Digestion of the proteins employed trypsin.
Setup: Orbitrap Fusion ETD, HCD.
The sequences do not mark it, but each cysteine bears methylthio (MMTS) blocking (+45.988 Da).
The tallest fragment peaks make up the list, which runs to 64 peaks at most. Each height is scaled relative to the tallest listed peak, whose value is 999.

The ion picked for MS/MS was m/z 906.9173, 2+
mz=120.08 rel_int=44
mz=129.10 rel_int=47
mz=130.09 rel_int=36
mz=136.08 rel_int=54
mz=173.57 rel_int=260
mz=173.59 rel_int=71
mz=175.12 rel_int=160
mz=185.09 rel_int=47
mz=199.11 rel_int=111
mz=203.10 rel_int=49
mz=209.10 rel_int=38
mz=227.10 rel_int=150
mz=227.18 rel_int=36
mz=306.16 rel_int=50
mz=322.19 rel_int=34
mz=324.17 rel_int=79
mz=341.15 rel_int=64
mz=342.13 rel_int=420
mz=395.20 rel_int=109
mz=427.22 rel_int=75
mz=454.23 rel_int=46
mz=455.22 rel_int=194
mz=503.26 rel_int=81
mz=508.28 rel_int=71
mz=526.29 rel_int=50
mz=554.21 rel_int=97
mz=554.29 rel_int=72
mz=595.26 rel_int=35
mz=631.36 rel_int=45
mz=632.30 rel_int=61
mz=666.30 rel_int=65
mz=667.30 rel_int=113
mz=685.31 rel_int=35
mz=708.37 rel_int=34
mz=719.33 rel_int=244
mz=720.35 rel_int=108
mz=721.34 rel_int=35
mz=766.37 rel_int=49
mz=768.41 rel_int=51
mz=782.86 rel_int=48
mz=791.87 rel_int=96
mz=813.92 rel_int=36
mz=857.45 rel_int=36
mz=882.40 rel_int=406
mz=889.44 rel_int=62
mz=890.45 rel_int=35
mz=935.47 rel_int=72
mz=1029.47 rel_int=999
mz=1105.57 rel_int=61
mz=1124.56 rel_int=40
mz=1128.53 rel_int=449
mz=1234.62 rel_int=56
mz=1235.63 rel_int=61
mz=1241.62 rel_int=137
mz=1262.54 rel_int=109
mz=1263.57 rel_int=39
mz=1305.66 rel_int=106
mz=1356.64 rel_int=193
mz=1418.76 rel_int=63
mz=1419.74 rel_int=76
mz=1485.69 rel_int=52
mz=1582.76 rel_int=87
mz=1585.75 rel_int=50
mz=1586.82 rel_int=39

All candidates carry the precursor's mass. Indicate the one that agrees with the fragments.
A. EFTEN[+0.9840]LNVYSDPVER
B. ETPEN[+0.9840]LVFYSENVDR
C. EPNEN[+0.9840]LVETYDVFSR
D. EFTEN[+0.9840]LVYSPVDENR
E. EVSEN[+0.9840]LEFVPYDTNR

B, which is ETPEN[+0.9840]LVFYSENVDR. b and y ions matched: 1 for A, 12 for B, 4 for C, 2 for D and 1 for E.

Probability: 0.99
Fragment ions:
120.08: F immonium
136.08: Y immonium
175.12: y1
199.11: int(TP)
203.10: a2
227.10: int(PE)
342.13: int(PEN[+0.9840])
455.22: int(PEN[+0.9840]L)
503.26: y4
554.21: b5-H2O
554.29: int(PEN[+0.9840]LV)
632.30: y5
667.30: b6-H2O
685.31: b6
719.33: y6
766.37: b7-H2O
782.86: y13-H2O++
791.87: y13++
882.40: y7
1029.47: y8
1128.53: y9
1241.62: y10
1356.64: y11
1485.69: y12